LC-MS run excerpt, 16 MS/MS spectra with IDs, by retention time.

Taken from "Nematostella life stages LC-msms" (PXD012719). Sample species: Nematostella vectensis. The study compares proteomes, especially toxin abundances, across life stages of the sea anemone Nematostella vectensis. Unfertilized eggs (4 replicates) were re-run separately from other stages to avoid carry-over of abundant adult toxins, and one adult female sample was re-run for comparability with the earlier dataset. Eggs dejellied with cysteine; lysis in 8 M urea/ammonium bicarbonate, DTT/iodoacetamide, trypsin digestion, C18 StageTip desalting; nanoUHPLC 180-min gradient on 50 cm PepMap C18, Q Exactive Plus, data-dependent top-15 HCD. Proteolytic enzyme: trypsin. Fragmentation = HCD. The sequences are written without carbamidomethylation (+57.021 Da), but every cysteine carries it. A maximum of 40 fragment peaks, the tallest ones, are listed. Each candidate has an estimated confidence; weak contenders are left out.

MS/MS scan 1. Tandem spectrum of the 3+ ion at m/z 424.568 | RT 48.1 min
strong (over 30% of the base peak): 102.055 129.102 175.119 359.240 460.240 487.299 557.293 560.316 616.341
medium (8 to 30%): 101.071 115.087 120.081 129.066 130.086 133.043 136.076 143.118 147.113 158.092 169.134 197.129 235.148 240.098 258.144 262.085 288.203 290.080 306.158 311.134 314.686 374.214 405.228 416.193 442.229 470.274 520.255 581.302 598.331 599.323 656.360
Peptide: KTTEPVEQAIR (secure)
Modified residues: none
Monoisotopic mass: 1270.6881 Da
Protein match: Uncharacterized protein (NEMVEDRAFT_v1g189485, A7SG65)
Identified fragments: y1 at 175.119; y2 at 288.203; y3 at 359.240; y4 at 487.299; y5 at 616.341; b4 at 460.240; b5 at 557.293; b6 at 656.360; y1-NH3 at 158.092; y4-NH3 at 470.274; y5-H2O at 598.331; b4-H2O at 442.229; int(PV-CO) at 169.134; int(PV) at 197.129; imm Q at 101.071; imm E at 102.055

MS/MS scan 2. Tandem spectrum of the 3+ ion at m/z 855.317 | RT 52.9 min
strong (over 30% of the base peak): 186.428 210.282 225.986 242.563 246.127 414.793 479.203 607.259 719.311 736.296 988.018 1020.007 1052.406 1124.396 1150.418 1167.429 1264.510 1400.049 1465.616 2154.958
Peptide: AFRCDDEDDCLDNSDEQGCSR (probable)
Modified residues: only the fixed ones
Monoisotopic mass: 2562.9282 Da
Protein match: Uncharacterized protein (NEMVEDRAFT_v1g241327, A7RXB7)
Identified fragments: y4 at 479.203; y5 at 607.259; y6 at 736.296; y9 at 1052.406; y10 at 1167.429; b9 at 1124.396; y10-NH3 at 1150.418

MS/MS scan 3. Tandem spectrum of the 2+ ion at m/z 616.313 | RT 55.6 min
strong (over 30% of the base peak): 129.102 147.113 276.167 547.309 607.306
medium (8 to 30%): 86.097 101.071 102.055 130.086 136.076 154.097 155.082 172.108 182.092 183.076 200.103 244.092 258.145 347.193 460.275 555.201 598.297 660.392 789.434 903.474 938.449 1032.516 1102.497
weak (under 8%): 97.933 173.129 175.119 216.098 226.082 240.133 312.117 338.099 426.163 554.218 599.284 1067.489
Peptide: QAENELSLAEK (secure)
Modified residues: none
Monoisotopic mass: 1230.6092 Da
Protein match: NADH dehydrogenase [ubiquinone] 1 alpha subcomplex subunit 5 (NEMVEDRAFT_v1g210064, A7SCA4)
Identified fragments: y1 at 147.113; y3 at 347.193; y4 at 460.275; y5 at 547.309; y6 at 660.392; y7 at 789.434; y8 at 903.474; y9 at 1032.516; b2 at 200.103; y1-H2O at 129.102; y1-NH3 at 130.086; y2-H2O at 258.145; b2-H2O at 182.092; b2-NH3 at 183.076; b3-NH3 at 312.117; b4-NH3 at 426.163; b5-H2O at 554.218; b5-NH3 at 555.201; b9-H2O at 938.449; b10-H2O at 1067.489; a1 at 101.071; a2 at 172.108; parent-H2O++ at 607.306; int(EN-CO) at 216.098; int(EN-H2O) at 226.082; int(EN) at 244.092; imm L/I at 86.097; imm E at 102.055

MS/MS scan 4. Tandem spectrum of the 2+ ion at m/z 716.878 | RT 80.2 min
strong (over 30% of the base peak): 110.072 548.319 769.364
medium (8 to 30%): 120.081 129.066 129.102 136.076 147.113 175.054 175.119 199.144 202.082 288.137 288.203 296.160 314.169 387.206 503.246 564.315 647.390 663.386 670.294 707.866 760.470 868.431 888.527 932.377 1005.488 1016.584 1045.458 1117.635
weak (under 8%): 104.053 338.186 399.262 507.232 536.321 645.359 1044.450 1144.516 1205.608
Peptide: SNNTQQLVPYLR (secure)
Modified residues: none
Monoisotopic mass: 1431.7470 Da
Protein match: Importin 9 (NEMVEDRAFT_v1g106835, A7S6X2)
Identified fragments: y1 at 175.119; y2 at 288.203; y4 at 548.319; y5 at 647.390; y6 at 760.470; y7 at 888.527; y8 at 1016.584; y9 at 1117.635; b2 at 202.082; imm Y at 136.076

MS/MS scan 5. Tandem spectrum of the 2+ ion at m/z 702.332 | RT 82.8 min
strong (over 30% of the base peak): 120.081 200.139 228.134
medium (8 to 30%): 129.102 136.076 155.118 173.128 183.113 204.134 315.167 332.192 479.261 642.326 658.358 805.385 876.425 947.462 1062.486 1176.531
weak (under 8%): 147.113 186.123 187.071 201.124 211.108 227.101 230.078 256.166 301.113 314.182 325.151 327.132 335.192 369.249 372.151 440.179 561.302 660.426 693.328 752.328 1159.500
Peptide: NLNDAAYYFQGK (secure)
Modified residues: none
Monoisotopic mass: 1402.6517 Da
Protein match: Prefoldin subunit 5 (NEMVEDRAFT_v1g162962, A7RUT5)
Identified fragments: y1 at 147.113; y2 at 204.134; y3 at 332.192; y4 at 479.261; y5 at 642.326; y6 at 805.385; y7 at 876.425; y8 at 947.462; y9 at 1062.486; y10 at 1176.531; b2 at 228.134; y1-H2O at 129.102; y2-H2O at 186.123; y3-NH3 at 315.167; y10-NH3 at 1159.500; b2-NH3 at 211.108; b3-NH3 at 325.151; b4-NH3 at 440.179; a2 at 200.139; a3 at 314.182; parent-H2O++ at 693.328; int(DA) at 187.071; int(ND) at 230.078; int(NDA) at 301.113; int(YY) at 327.132; int(NDAA) at 372.151; imm F at 120.081; imm Y at 136.076

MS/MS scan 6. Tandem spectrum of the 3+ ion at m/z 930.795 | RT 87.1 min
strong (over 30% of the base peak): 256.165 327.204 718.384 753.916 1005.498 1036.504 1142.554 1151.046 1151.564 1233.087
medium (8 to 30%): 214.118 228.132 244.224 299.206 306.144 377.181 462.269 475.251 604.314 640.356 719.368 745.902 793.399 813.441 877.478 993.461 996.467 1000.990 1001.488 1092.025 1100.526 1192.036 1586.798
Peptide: AIAAYTQAETNASAATIHSMNVVQEAK (probable)
Modified residues: none
Monoisotopic mass: 2789.3654 Da
Protein match: Uncharacterized protein (NEMVEDRAFT_v1g88221, A7RNI7)
Identified fragments: y4 at 475.251; y9 at 1005.498; y10 at 1142.554; y15++ at 793.399; y19++ at 1000.990; y20++ at 1036.504; y21++ at 1100.526; y22++ at 1151.046; b3 at 256.165; b4 at 327.204; b7 at 719.368; y21-NH3++ at 1092.025; b20-H2O++ at 993.461; a4 at 299.206; int(NV) at 214.118; int(VQ) at 228.132; int(AAY) at 306.144; y19++ isotope at 1001.488

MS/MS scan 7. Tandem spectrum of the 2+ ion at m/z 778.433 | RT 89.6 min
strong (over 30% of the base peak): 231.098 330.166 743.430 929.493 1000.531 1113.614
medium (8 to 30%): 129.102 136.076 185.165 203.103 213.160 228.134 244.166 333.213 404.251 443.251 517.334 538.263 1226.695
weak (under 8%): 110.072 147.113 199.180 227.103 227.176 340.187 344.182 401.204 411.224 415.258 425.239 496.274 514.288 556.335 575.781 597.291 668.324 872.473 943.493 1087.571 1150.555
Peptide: TEVILAGEPELASVK (secure)
Modified residues: none
Monoisotopic mass: 1554.8505 Da
Protein match: tRNA synthetases class I (E and Q) anti-codon binding domain-containing protein (NEMVEDRAFT_v1g75104, A7T704)
Identified fragments: y1 at 147.113; y3 at 333.213; y4 at 404.251; y5 at 517.334; y7 at 743.430; y8 at 872.473; y9 at 929.493; y10 at 1000.531; y11 at 1113.614; y12 at 1226.695; b2 at 231.098; b3 at 330.166; b4 at 443.251; b5 at 556.335; y1-H2O at 129.102; b4-H2O at 425.239; a2 at 203.103; a4 at 415.258; int(VI-CO) at 185.165; int(IL-CO) at 199.180; int(VI) at 213.160; int(EP) at 227.103; int(IL) at 227.176; int(PEL) at 340.187; int(ELAS) at 401.204; int(PELA) at 411.224

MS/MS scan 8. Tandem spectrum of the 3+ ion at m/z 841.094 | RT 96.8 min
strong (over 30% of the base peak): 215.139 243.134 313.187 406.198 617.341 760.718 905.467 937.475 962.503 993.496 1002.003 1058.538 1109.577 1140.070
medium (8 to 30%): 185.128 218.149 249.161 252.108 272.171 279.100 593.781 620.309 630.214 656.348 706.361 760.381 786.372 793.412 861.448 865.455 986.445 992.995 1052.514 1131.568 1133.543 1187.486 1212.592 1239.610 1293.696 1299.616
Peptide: LEYLEGSHEGIALFTFNRPEAK (secure)
Modified residues: none
Monoisotopic mass: 2520.2649 Da
Protein match: Uncharacterized protein (NEMVEDRAFT_v1g230812, A7SS28)
Identified fragments: y2 at 218.149; y7 at 861.448; y8 at 962.503; y9 at 1109.577; y11 at 1293.696; y15++ at 865.455; y17++ at 937.475; y18++ at 1002.003; y19++ at 1058.538; y20++ at 1140.070; y20+++ at 760.381; b2 at 243.134; b3 at 406.198; b12 at 1299.616; y18-H2O++ at 992.995; y18-NH3++ at 993.496; y20-NH3++ at 1131.568; a2 at 215.139; int(IA) at 185.128; y20+++ isotope at 760.718

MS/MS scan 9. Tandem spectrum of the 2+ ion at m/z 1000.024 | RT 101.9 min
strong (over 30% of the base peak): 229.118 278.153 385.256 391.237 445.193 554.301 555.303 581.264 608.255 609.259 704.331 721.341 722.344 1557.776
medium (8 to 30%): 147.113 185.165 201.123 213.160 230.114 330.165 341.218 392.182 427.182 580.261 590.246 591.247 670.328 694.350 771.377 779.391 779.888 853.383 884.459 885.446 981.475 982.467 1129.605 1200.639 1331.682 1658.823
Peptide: IVQTPEMACELTLQPIR (probable)
Modified residues: only the fixed ones
Monoisotopic mass: 1998.0278 Da
Protein match: Uroporphyrinogen decarboxylase (NEMVEDRAFT_v1g190553, A7SJQ0)
Identified fragments: y3 at 385.256; y9 at 1129.605; y10 at 1200.639; y11 at 1331.682; y13 at 1557.776; y13++ at 779.391; y14 at 1658.823; b2 at 213.160; b3 at 341.218; a2 at 185.165; y13++ isotope at 779.888

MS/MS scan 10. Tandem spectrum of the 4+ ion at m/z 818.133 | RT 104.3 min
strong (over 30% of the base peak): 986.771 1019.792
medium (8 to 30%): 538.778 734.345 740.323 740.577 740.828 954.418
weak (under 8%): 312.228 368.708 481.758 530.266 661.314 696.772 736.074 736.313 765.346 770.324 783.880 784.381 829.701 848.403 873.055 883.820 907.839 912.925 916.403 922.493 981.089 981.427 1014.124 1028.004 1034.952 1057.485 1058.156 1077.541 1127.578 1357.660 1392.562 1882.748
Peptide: VIVPNMEFRDEDEEVFEDNPEEYIRR (secure)
Modified residues: none
Monoisotopic mass: 3268.4983 Da
Protein match: Exportin-2 (NEMVEDRAFT_v1g185581, A7S4K7)
Identified fragments: y5++ at 368.708; y7++ at 481.758; y8++ at 538.778; y11++ at 734.345; y12++ at 783.880; y13++ at 848.403; y14++ at 912.925; y16++ at 1034.952; y19+++ at 829.701; y21+++ at 916.403; y22+++ at 954.418; y23+++ at 986.771; y23++++ at 740.323; y24+++ at 1019.792; y25+++ at 1057.485; b3 at 312.228; y8-NH3++ at 530.266; y23++++ isotope at 740.577; y23++++ 2nd isotope at 740.828; y12++ isotope at 784.381

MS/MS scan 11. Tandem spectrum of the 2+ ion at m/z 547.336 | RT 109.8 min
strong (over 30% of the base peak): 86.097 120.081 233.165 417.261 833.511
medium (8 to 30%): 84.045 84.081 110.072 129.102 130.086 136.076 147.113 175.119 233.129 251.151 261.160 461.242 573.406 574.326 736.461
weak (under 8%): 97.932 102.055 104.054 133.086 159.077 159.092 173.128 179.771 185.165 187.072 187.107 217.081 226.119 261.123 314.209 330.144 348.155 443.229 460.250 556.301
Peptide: FIPYSLLLK (probable)
Modified residues: none
Monoisotopic mass: 1092.6583 Da
Protein match: PCI domain-containing protein (NEMVEDRAFT_v1g244366, A7SCT7)
Identified fragments: y1 at 147.113; y6 at 736.461; y7 at 833.511; y7++ at 417.261; b2 at 261.160; y1-H2O at 129.102; y1-NH3 at 130.086; a2 at 233.165; int(PY-CO) at 233.129; int(PY) at 261.123; int(SLL) at 314.209; int(PYS-H2O) at 330.144; int(PYS) at 348.155; int(IPYS) at 461.242; int(PYSLL) at 574.326; imm K-NH3 at 84.081; imm L/I at 86.097; imm F at 120.081; imm Y at 136.076

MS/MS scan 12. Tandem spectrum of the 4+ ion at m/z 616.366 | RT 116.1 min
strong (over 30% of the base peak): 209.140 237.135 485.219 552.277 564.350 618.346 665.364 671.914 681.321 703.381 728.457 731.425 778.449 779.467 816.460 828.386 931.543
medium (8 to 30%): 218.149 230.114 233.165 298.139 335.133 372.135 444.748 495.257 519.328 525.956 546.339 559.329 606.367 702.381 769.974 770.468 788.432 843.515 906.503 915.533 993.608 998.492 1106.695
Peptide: HVLTIPPRTTIILTQLIGNYAK (probable)
Modified residues: none
Monoisotopic mass: 2461.4421 Da
Identified fragments: y2 at 218.149; y4 at 495.257; y5 at 552.277; y6 at 665.364; y7 at 778.449; y8 at 906.503; b2 at 237.135; b5 at 564.350; b12++ at 671.914; b13++ at 728.457; b5-H2O at 546.339; b11-H2O++ at 606.367; b14-H2O++ at 769.974; b14-NH3++ at 770.468; a2 at 209.140; int(TQ) at 230.114; int(GNY) at 335.133

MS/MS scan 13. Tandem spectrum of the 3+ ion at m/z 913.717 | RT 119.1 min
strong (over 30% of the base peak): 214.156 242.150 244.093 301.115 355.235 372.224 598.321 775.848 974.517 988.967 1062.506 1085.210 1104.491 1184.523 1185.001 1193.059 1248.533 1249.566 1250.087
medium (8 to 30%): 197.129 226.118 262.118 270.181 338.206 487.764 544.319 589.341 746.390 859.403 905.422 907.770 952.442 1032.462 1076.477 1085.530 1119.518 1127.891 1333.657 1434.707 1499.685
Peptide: DQGACGSCWAFGAVEAMSDRYCIK (probable)
Modified residues: only the fixed ones
Monoisotopic mass: 2738.1346 Da
Protein match: Peptidase C1A papain C-terminal domain-containing protein (NEMVEDRAFT_v1g191860, A7SNX0)
Identified fragments: y13 at 1499.685; y15++ at 859.403; y16++ at 952.442; y17++ at 1032.462; y19++ at 1104.491; y22++ at 1248.533; b2 at 244.093; b3 at 301.115

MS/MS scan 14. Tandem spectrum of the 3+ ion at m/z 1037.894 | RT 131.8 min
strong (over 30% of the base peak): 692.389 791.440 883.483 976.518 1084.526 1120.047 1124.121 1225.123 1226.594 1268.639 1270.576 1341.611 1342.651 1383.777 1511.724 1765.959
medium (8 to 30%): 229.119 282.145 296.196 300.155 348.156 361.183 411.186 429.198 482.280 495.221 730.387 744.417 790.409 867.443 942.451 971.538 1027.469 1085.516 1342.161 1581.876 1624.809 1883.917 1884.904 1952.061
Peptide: LAVSPSYFPVVWPSPTPTTLNIHYGVLR (probable)
Modified residues: none
Monoisotopic mass: 3110.6593 Da
Identified fragments: y6 at 744.417; y8 at 971.538; y12 at 1383.777; y12++ at 692.389; y14 at 1581.876; y14++ at 791.440; y16 at 1765.959; y16++ at 883.483; y17 at 1952.061; y17++ at 976.518; y20++ at 1124.121; int(PSP) at 282.145; int(PVV) at 296.196; int(TPT) at 300.155; int(PSY) at 348.156; int(PVVW) at 482.280; int(PSYF) at 495.221

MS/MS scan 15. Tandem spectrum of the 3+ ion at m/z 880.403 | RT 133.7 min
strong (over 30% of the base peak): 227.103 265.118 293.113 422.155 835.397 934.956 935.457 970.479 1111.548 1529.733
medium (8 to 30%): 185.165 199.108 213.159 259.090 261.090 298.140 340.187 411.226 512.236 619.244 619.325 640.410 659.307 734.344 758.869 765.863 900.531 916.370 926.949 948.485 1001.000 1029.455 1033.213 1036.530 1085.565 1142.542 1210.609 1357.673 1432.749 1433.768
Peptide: YEEMFAPEIGDFVYITDHAYTK (secure)
Modified residues: none
Monoisotopic mass: 2638.1938 Da
Protein match: Cyclin B (NEMVEDRAFT_v1g126046, A7SPG5)
Identified fragments: y3 at 411.226; y5 at 619.325; y6 at 734.344; y7 at 835.397; y8 at 948.485; y9 at 1111.548; y10 at 1210.609; y11 at 1357.673; y13 at 1529.733; y16++ at 934.956; y17++ at 970.479; b2 at 293.113; b3 at 422.155; a2 at 265.118; int(PE-CO) at 199.108; int(PE) at 227.103; int(EM) at 261.090; int(APE) at 298.140; int(PEI) at 340.187; int(PEIGD) at 512.236; int(PEIGDF) at 659.307; y16++ isotope at 935.457

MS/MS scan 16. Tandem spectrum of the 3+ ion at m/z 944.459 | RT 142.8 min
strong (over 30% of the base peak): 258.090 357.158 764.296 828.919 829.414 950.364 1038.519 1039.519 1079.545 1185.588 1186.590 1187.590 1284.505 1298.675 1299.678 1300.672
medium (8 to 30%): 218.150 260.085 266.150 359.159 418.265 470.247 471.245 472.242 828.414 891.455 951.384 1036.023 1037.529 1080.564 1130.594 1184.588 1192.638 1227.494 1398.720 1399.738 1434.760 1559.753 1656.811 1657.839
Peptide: TRVPSFYLDILEIGNYWGCDEGAR (probable)
Modified residues: only the fixed ones
Monoisotopic mass: 2830.3385 Da
Protein match: Alanine--glyoxylate aminotransferase (NEMVEDRAFT_v1g112567, A7SBV0)
Identified fragments: y7 at 764.296; y8 at 950.364; y10 at 1227.494; y11 at 1284.505; b9 at 1079.545; b10 at 1192.638; b12 at 1434.760